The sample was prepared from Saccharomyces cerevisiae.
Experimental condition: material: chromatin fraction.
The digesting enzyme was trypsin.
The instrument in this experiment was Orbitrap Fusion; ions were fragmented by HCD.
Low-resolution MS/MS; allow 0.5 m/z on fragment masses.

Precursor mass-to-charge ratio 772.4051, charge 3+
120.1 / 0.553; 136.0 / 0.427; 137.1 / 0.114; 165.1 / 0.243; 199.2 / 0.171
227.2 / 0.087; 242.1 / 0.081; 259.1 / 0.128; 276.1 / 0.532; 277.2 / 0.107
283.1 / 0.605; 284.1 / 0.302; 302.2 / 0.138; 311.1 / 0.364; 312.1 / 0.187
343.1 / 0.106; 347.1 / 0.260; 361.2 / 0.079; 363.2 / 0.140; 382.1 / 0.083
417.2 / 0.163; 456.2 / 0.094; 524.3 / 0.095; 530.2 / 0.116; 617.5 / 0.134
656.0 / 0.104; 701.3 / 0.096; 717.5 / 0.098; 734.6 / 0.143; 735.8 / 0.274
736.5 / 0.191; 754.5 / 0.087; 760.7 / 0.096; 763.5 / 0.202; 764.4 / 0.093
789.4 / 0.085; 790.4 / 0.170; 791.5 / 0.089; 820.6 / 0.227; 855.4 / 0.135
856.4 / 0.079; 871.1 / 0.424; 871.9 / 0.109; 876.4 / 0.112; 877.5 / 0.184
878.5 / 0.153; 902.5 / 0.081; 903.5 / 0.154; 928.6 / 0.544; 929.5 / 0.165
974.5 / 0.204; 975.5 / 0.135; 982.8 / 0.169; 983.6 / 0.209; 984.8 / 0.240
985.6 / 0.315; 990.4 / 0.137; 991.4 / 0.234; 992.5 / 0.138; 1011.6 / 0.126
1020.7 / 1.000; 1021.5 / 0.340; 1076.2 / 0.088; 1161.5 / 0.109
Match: FQALDTGDNVGGALRVPGAISEK (0.99)
Mods: none
Mass error: +0.8 ppm
Backbone bonds with an ion: 7 of 22
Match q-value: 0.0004
Source protein: Ribosome assembly protein 4 (RSA4, P25382)
Protein positions: 36-58
Order taken from the database: F1-A3, G7-D8, N9-V16, P17-I20, S21-K23
Assigned peaks: 363.2 [y3], 701.3 [y7], 734.6 [y15^2], 820.6 [y17^2], 871.1 [y18^2], 928.6 [y19^2], 347.1 [b3], 530.2 [y5-17], 259.1 [b2-17 or y2-17], 276.1 [y2 or b2], 1011.6 [b21-18^2 or y21-18^2], 1020.7 [y21^2 or b21^2], 120.1 [immonium F]